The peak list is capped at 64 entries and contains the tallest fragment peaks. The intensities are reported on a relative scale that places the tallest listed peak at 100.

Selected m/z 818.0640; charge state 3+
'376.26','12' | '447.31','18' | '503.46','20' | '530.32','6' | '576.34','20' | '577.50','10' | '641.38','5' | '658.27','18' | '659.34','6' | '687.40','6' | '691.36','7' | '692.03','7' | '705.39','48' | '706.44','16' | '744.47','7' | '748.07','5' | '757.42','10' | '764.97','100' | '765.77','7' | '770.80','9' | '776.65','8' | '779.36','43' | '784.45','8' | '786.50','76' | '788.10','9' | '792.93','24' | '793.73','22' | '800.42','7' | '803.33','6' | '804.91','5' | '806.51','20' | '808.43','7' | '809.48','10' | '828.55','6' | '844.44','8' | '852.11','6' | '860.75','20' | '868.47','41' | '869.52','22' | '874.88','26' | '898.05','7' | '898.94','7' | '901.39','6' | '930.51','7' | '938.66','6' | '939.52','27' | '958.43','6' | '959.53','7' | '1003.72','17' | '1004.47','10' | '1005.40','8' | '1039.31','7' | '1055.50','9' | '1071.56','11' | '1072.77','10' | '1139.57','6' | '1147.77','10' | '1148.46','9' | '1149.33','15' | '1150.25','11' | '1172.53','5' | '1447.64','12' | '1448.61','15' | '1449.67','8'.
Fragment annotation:
y1 +K(+229.16) 376.26
y2 +A 447.31
y3 +E 576.34
y4 +E 705.39
y5 +Y 868.47
y6^2 +H 503.46
y9^2 +TC(+57.02)D 691.36
y10^2 +L 748.07
y11^2 +G 776.65
y12^2 +G 804.91
y13^2 +W 898.05
b2 +(+229.16)-NW 530.32
b3 +Q 658.27
b4 +W 844.44
b5 +G 901.39
b6 +G 958.43
b7 +L 1071.56
b8 +T 1172.53
b10 +C(+57.02)D 1447.64
b11^2 +H 792.93
b12^2 +Y 874.88
b14^2 +EE 1003.72
y4-H2O 687.40
y3 isotope 577.50
b3 isotope 659.34
y4 isotope 706.44
y5 isotope 869.52
Likeliest peptide: (+229.16)-NWQWGGLTC(+57.02)DHYEEAK(+229.16) (99%)
Calculated monoisotopic mass: 2451.1683 Da | Precursor mass error: +0.8 ppm | Share of listed intensity explained: 41% | Bond coverage: 13 of 15 | Taxon: Homo sapiens

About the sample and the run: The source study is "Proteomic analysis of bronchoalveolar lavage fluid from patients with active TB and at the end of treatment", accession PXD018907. The sample under study is from Homo sapiens. Sample details: material: bronchoalveolar lavage fluid supernatant; mixed groups: active TB pretreatment and end of treatment in one TMT set; extract: albumin and IgG depleted, C18 StageTip fractionated peptides; fraction: fraction 6. Peptides were generated by digestion with trypsin. Note that the data were acquired on Orbitrap Fusion Lumos with CID fragmentation. Fragment masses are of low resolution, good to about 0.5 m/z.